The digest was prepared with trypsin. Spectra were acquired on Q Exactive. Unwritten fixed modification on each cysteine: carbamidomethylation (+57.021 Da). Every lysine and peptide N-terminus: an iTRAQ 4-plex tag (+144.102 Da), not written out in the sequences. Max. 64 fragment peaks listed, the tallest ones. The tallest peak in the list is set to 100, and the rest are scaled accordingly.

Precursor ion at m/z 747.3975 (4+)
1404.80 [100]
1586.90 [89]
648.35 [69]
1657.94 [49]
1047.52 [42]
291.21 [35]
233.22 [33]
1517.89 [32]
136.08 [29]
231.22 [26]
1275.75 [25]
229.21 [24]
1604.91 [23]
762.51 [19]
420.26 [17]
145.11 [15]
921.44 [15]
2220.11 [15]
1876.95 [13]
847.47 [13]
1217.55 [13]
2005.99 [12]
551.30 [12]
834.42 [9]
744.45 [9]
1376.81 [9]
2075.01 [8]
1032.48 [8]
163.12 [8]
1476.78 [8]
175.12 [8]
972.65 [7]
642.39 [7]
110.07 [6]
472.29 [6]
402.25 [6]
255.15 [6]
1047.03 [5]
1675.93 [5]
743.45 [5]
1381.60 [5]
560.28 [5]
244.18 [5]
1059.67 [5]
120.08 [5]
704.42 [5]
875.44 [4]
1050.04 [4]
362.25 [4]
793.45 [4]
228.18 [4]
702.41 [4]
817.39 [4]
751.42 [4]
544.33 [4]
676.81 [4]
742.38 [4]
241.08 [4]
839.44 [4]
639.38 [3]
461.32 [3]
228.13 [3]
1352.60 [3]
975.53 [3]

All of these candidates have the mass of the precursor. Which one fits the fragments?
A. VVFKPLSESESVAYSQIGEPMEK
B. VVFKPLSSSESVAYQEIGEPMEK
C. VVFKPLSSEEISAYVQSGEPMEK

Answer: C
The number of matched b and y ions is 11 for A, 9 for B and 15 for C.

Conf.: 99%
Assignments: 291.21 y1, 420.26 y2, 551.30 y3, 648.35 y4, 834.42 y6, 921.44 y7, 244.18 b1, 762.51 b4, 972.65 b6, 1059.67 b7, 1275.75 b9, 1404.80 b10, 1517.89 b11, 1604.91 b12, 1675.93 b13, 402.25 y2-H2O, 817.39 y6-NH3, 1032.48 y8-NH3, 1586.90 b12-H2O, 1657.94 b13-H2O, 1376.81 a10, 228.13 int. VQ, 120.08 immonium F, 136.08 immonium Y, 145.11 cleaved tag